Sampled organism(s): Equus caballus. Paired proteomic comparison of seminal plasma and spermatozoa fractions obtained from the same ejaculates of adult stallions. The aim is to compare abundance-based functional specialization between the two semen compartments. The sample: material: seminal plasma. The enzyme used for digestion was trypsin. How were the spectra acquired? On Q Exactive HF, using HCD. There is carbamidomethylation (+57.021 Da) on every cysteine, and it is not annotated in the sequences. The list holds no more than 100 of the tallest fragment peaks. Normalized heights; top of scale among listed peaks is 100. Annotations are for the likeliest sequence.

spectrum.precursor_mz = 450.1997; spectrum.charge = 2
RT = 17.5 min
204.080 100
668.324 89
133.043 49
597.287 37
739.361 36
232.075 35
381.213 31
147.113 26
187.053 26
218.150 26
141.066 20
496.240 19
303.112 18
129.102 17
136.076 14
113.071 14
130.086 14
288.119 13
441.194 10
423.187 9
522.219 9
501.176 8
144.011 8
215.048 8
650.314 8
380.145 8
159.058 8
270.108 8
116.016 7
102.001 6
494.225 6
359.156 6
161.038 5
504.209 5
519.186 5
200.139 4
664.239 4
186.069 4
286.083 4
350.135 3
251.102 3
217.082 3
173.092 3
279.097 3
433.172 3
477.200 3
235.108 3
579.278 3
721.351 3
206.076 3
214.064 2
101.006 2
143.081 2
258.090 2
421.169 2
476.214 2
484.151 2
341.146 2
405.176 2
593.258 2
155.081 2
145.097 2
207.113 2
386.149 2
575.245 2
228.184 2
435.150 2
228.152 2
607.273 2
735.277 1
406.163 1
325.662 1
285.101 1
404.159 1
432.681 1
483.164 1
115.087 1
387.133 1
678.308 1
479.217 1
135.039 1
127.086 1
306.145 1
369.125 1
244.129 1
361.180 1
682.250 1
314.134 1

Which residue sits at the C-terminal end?
Lysine, symbol K.

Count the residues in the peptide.
8 residues long.

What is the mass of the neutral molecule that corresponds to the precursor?
In daltons, 898.385, from (m/z − 1.00728) × 2.

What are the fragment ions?
a2 at 204.080 | y6 at 668.324 | a1 at 133.043 | y5 at 597.287 | y7 at 739.361 | b2 at 232.075 | y3 at 381.213 | y1 at 147.113 | y2 at 218.150 | y4 at 496.240 | b3 at 303.112 | y1-H2O at 129.102 | imm. Y at 136.076 | y1-NH3 at 130.086 | int. ATD at 288.119 | parent-H2O++ at 441.194 | b5-H2O at 501.176 | y6-H2O at 650.314 | int. TDY at 380.145 | int. ATD-H2O at 270.108 | int. AATD at 359.156 | b5 at 519.186 | y2-H2O at 200.139 | b6-H2O at 664.239 | int. DYA at 350.135 | int. DY-CO at 251.102 | int. TD at 217.082 | int. AT at 173.092 | int. DY at 279.097 | int. YA at 235.108 | y5-H2O at 579.278 | y7-H2O at 721.351 | b2-H2O at 214.064 | int. AA at 143.081 | int. AT-H2O at 155.081 | int. AT-CO at 145.097 | int. YA-CO at 207.113 | b4-H2O at 386.149 | b7-H2O at 735.277 | y6-H2O++ at 325.662 | b3-H2O at 285.101 | b4 at 404.159 | int. AA-CO at 115.087 | y4-NH3 at 479.217 | int. AAT at 244.129 | y7-H2O++ at 361.180 | b6 at 682.250

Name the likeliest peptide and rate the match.
CAATDYAK
Confidence in the match: confident
Competing matches: none

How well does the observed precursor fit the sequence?
The theoretical m/z is 450.2000, which gives an error of -0.7 ppm.

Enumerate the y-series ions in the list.
y1, y2, y3, y4, y5, y6 and y7.

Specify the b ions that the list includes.
b2, b3, b4, b5 and b6.